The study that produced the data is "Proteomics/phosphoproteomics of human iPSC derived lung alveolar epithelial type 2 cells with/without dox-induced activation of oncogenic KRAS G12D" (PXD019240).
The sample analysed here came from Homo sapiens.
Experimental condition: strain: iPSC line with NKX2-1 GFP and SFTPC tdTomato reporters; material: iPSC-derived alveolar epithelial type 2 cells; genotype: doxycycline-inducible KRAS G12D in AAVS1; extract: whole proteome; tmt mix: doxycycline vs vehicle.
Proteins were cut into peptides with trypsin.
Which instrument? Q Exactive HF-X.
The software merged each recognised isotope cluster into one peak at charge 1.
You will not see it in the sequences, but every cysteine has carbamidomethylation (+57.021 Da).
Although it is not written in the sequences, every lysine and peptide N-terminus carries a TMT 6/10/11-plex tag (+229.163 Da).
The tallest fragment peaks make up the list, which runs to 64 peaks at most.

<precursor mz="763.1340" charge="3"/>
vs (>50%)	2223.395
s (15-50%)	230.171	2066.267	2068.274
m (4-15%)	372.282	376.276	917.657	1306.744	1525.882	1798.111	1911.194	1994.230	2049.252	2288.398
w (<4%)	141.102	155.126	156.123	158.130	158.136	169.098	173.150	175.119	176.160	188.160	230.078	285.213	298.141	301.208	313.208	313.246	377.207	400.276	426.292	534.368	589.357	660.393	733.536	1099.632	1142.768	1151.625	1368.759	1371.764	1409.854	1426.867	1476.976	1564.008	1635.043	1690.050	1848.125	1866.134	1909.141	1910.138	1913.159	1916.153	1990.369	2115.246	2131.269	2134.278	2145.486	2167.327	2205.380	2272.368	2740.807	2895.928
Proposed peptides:
1) M(ox)IYASSKDAIKK | fairly high, 90%
Chemical formula: C92[13C]16H183N19[15N]4O27S; Monoisotopic mass: 2286.3793 Da; Precursor error: +0.4 ppm; Bonds covered: 8 of 11; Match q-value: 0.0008; Neutral mass: 2286.380 Da
Annotated peaks: cleaved tag (230.171), y1 (376.276), b1 (377.207), b2-64 (426.292), b3-64 (589.357), b4-64 (660.393), y2 (733.536), y4 (917.657), b8-64 (1306.744), y7 (1476.976), y8 (1564.008), y9 (1635.043), y10 (1798.111), b11-64 (1848.125), y11 (1911.194)